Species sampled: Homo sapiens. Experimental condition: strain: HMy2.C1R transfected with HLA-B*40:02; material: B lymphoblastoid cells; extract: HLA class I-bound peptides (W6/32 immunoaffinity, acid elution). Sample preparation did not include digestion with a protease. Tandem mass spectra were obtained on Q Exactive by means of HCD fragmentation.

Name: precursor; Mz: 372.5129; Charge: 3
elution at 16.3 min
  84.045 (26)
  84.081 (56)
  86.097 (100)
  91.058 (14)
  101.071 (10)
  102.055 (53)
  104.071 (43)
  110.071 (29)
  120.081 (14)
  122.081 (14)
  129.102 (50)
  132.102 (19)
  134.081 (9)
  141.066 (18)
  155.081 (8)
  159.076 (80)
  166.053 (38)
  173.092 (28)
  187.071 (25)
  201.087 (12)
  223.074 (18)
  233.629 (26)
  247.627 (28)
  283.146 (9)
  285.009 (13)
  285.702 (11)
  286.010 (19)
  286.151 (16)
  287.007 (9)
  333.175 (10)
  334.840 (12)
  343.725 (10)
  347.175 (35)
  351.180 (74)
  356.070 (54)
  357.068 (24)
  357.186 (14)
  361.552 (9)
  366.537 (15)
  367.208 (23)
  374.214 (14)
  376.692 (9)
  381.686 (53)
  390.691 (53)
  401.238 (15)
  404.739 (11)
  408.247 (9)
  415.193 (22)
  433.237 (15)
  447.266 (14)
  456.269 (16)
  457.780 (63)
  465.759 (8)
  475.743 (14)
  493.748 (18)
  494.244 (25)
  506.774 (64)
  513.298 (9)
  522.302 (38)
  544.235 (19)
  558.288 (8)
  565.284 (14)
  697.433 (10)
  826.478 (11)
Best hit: REAHAQSIGM(ox)
Conf.: firm, 99%
Mods: oxidation on M10
Theoretical neutral mass: 1114.5189 Da
Intensity explained: 43%
From protein: DNA replication licensing factor MCM3 (MCM3, P25205)
Location: 756-765
Precursor neutral mass: 1114.517 Da
Labelled peaks:
84.045  imm(E-H2O)
86.097  imm(L/I)
101.071  imm(Q)
102.055  imm(E)
110.071  imm(H)
159.076  y2-CH4SO
166.053  y1
223.074  y2
247.627  b4^2+
283.146  b5^2+
286.151  b2
347.175  b6^2+
351.180  precursor-CH4SO^3+
357.186  b3
381.686  b7-H2O^2+
390.691  b7^2+
475.743  b9^2+
494.244  b4
558.288  y6-CH4SO
565.284  b5